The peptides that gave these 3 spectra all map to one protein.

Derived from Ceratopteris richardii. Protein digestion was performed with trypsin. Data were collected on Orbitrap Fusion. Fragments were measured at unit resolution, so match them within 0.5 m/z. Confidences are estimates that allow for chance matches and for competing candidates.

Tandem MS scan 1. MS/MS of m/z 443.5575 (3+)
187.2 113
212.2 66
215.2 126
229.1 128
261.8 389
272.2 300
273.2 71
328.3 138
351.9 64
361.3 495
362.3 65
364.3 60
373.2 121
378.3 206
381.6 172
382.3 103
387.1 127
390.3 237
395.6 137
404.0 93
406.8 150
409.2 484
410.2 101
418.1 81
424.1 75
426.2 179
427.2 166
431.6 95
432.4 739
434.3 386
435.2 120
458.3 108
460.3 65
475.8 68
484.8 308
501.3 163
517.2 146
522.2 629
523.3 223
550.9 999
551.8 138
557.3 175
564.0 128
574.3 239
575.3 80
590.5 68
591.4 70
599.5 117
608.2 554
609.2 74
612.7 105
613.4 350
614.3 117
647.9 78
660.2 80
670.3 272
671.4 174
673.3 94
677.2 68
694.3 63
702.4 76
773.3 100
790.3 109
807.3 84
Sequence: NNVHDGGILFDK 99%
Identified fragments:
  550.9 y10^2
  432.4 y8^2
  522.2 y4
  608.2 y11^2
  409.2 y3
  261.8 y4^2 or y2
  523.3 y4 13C
  501.3 y9^2
  328.3 b3
  229.1 b2
  410.2 y3 13C
  404.0 b8^2
  807.3 b8
  677.2 b7-NH3
  212.2 b2-NH3
  694.3 b7

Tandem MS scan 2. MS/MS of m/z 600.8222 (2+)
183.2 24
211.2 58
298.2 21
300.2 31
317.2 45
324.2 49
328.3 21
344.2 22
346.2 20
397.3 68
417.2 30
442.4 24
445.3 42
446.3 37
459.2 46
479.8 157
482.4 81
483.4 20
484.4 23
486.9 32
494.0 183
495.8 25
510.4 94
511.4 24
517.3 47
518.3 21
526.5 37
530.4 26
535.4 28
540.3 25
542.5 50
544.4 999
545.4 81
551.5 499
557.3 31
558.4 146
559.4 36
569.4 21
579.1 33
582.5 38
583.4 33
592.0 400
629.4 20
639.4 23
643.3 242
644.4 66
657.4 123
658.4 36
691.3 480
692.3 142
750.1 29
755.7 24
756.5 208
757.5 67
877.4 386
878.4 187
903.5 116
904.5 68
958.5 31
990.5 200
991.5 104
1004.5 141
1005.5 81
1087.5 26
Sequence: LPLWSSAEAAR 99%
Identified fragments:
  544.4 y10^2
  691.3 y7
  592.0 parent-H2O^2
  877.4 y8
  990.5 y9
  878.4 y8 13C
  692.3 y7 13C
  991.5 y9 13C
  510.4 b4
  482.4 a4
  211.2 b2
  324.2 b3
  517.3 y5
  317.2 y3
  300.2 y3-NH3
  1087.5 y10
  495.8 y9^2
  183.2 a2
  511.4 b4 13C
  518.3 y5 13C

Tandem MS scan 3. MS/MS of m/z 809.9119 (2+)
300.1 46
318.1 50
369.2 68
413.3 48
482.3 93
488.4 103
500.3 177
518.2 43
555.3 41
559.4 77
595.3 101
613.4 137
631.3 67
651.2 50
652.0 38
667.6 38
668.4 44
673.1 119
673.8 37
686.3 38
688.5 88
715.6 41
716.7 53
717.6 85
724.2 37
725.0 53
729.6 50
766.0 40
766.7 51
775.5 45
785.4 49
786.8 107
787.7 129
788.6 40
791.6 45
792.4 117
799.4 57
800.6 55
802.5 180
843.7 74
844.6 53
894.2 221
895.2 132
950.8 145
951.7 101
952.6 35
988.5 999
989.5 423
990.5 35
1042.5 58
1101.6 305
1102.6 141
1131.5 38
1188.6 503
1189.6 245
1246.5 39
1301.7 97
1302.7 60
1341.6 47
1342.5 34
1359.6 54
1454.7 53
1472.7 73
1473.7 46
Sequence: EGMLSIWNEADIIK 99%
Identified fragments:
  988.5 y8
  1188.6 y10
  989.5 y8 13C
  1101.6 y9
  1189.6 y10 13C
  802.5 y7
  500.3 b5-H2O
  1102.6 y9 13C
  613.4 b6-H2O
  488.4 y4
  595.3 y10^2
  1301.7 y11
  688.5 y6
  559.4 y5
  1472.7 b13
  631.3 b6
  1302.7 y11 13C
  1042.5 b9-H2O
  799.4 b7-H2O
  1359.6 b12
  1454.7 b13-H2O
  318.1 b3
  785.4 y7-NH3
  413.3 b4-H2O
  1341.6 b12-H2O
  1473.7 b13 13C
  300.1 b3-H2O
  518.2 b5
  1246.5 b11
  1131.5 b10

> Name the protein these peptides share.
fructokinase (KP509_06G039100, A0A8T2ULY2).

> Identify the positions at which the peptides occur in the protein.
NNVHDGGILFDK (166-177), LPLWSSAEAAR (262-272), EGMLSIWNEADIIK (273-286).

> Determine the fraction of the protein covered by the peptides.
Sequence coverage: 37/415 residues, 9%.